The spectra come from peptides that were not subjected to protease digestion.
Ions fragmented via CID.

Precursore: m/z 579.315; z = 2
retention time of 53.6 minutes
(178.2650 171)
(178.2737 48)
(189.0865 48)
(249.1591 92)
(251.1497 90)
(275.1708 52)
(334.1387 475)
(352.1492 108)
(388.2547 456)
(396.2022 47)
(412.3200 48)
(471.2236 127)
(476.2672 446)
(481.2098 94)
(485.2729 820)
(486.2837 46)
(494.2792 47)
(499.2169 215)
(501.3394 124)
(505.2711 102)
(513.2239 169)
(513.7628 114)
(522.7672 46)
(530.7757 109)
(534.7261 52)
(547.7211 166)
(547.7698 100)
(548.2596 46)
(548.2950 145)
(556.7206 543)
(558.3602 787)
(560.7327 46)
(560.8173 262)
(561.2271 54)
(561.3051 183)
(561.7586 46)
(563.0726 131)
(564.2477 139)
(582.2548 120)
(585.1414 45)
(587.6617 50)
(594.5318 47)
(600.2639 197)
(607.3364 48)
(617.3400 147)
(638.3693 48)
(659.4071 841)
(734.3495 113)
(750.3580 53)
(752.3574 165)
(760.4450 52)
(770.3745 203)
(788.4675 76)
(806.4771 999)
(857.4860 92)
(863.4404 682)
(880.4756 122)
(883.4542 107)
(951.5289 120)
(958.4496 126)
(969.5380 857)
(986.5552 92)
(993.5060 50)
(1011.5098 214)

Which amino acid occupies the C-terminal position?
Lysine (K)

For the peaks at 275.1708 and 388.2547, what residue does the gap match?
Subtraction gives 113.0839, which matches the residue mass of leucine or isoleucine (L/I) (113.0841).

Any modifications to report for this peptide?
No, none to report.

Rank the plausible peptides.
STYFTGILQK (99%)

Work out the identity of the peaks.
* 189.0865 = b2
* 275.1708 = y2
* 334.1387 = b3-H2O
* 352.1492 = b3
* 388.2547 = y3
* 471.2236 = a4
* 476.2672 = y8-H2O 2+
* 481.2098 = b4-H2O
* 485.2729 = y8 2+
* 499.2169 = b4
* 501.3394 = y4
* 558.3602 = y5
* 582.2548 = b5-H2O
* 600.2639 = b5
* 659.4071 = y6
* 752.3574 = b7-H2O
* 770.3745 = b7
* 788.4675 = y7-H2O
* 806.4771 = y7
* 883.4542 = b8
* 951.5289 = y8-H2O
* 969.5380 = y8
* 993.5060 = b9-H2O
* 1011.5098 = b9

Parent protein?
Reticulon-1 (RTN1, Q16799), residues 120 to 129.